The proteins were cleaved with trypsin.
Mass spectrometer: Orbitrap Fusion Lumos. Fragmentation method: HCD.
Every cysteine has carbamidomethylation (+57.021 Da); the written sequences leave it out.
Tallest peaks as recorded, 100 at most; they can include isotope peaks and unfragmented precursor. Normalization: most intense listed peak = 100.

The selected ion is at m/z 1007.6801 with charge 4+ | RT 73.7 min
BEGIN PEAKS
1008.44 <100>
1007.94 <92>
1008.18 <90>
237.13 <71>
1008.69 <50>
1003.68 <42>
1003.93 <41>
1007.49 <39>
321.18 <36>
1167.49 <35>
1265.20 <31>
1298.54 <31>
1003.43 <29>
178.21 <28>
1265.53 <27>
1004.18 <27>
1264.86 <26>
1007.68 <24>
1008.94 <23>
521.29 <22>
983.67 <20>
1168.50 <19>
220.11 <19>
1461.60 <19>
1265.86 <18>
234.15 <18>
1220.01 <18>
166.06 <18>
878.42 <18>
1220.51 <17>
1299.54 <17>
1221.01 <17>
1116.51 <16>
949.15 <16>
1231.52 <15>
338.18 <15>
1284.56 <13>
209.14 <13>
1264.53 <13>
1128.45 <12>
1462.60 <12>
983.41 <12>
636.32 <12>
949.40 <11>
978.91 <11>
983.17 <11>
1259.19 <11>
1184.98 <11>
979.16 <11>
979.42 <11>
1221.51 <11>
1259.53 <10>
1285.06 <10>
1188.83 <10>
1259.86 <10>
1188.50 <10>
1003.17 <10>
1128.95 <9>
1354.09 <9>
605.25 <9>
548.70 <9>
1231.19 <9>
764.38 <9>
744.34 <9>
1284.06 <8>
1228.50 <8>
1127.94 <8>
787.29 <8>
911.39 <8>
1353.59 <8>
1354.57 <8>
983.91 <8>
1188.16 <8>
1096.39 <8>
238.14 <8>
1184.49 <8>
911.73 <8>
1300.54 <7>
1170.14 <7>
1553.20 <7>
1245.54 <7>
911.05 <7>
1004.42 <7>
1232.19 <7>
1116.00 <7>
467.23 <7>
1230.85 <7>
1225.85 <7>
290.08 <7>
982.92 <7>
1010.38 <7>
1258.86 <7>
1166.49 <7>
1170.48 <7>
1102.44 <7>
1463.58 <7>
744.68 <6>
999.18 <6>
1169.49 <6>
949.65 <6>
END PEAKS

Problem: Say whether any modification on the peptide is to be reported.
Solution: No reportable modification.

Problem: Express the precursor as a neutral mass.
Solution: Take the m/z, subtract 1.00728, multiply what remains by 4, and you get 4026.691 Da.

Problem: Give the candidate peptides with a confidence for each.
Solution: VHTECCHGDLLECADDRADLAKYMCENQDSISSK
Conf.: 99%

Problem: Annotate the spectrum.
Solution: [(209.14, "a_2"), (234.15, "y_2"), (237.13, "b_2"), (238.14, "b_2 iso1"), (290.08, "internal EC"), (321.18, "y_3"), (338.18, "b_3"), (467.23, "b_4"), (521.29, "y_5"), (548.70, "b_9++"), (605.25, "b_10++"), (636.32, "y_6"), (744.34, "y_19+++"), (744.68, "y_19+++ iso1"), (764.38, "y_7"), (787.29, "b_6"), (878.42, "y_8"), (982.92, "y_33++++"), (983.17, "y_33++++ iso1"), (983.41, "y_33++++ iso2"), (983.67, "y_33++++ iso3"), (1003.17, "parent-H2O++++"), (1003.43, "parent-NH3++++"), (1003.68, "parent-NH3++++ iso1"), (1003.93, "parent-NH3++++ iso2"), (1004.18, "parent-NH3++++ iso3"), (1007.68, "parent++++"), (1007.94, "parent++++ iso1"), (1008.18, "parent++++ iso2"), (1008.44, "parent++++ iso3"), (1096.39, "b_9"), (1116.00, "y_19++"), (1116.51, "y_19++ iso1"), (1127.94, "b_19++"), (1128.45, "b_19++ iso1"), (1128.95, "b_19++ iso2"), (1167.49, "y_10"), (1168.50, "y_10 iso1"), (1169.49, "y_10 iso2"), (1184.49, "b_20++"), (1184.98, "b_20++ iso1"), (1220.01, "b_21++"), (1220.51, "b_21++ iso1"), (1221.01, "b_21++ iso2"), (1221.51, "b_21++ iso3"), (1230.85, "y_31+++"), (1231.19, "y_31+++ iso1"), (1231.52, "y_31+++ iso2"), (1264.53, "y_32+++"), (1264.86, "y_32+++ iso1"), (1265.20, "y_32+++ iso2"), (1265.53, "y_32+++ iso3"), (1284.06, "b_22++"), (1284.56, "b_22++ iso1"), (1285.06, "b_22++ iso2"), (1298.54, "y_11"), (1299.54, "y_11 iso1"), (1300.54, "y_11 iso2"), (1353.59, "y_23++"), (1354.09, "y_23++ iso1"), (1461.60, "y_12"), (1462.60, "y_12 iso1")]